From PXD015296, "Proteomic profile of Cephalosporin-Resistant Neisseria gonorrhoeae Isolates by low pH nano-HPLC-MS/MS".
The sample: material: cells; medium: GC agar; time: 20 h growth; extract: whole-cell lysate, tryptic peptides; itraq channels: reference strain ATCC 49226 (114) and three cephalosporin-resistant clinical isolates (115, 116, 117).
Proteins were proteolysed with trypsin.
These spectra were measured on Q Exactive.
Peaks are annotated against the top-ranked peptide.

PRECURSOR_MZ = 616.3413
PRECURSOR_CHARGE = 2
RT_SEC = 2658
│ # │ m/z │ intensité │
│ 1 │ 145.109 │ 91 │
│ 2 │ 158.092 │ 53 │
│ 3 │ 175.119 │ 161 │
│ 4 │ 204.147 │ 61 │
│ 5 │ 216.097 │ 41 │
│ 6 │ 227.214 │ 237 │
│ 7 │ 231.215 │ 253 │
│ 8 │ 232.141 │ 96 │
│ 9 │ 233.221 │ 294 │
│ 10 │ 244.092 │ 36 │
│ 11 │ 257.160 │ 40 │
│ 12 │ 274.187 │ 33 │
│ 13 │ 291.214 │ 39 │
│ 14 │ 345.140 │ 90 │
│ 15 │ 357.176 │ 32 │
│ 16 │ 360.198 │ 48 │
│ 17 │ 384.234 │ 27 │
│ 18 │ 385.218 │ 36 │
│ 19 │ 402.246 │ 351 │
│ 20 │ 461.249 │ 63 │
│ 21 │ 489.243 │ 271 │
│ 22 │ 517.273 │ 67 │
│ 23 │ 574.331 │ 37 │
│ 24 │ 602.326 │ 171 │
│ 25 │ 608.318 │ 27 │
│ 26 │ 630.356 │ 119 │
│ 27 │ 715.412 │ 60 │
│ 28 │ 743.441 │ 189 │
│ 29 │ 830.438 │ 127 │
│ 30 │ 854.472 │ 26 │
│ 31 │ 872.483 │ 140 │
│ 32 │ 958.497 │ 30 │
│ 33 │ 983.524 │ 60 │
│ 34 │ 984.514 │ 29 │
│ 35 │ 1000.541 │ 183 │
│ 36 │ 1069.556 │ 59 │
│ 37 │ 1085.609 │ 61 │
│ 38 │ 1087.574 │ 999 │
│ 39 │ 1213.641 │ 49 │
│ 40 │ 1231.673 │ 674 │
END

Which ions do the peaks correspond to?
145.109 -> cleaved tag, 158.092 -> y1-NH3, 175.119 -> y1, 204.147 -> a1, 216.097 -> internal-DQ-CO, 232.141 -> b1, 244.092 -> internal-DQ, 257.160 -> y2-NH3, 274.187 -> y2, 357.176 -> internal-LDQ, 360.198 -> b2, 384.234 -> y3-H2O, 385.218 -> y3-NH3, 402.246 -> y3, 461.249 -> a3, 489.243 -> b3, 517.273 -> y4, 574.331 -> a4, 602.326 -> b4, 630.356 -> y5, 715.412 -> b5, 743.441 -> y6, 830.438 -> b6, 854.472 -> y7-H2O, 872.483 -> y7, 958.497 -> b7, 983.524 -> y8-NH3, 1000.541 -> y8, 1231.673 -> parent

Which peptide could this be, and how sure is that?
[+144.1021]-SQEILDQVR - 99%

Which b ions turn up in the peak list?
b1, b2, b3, b4, b5, b6 and b7.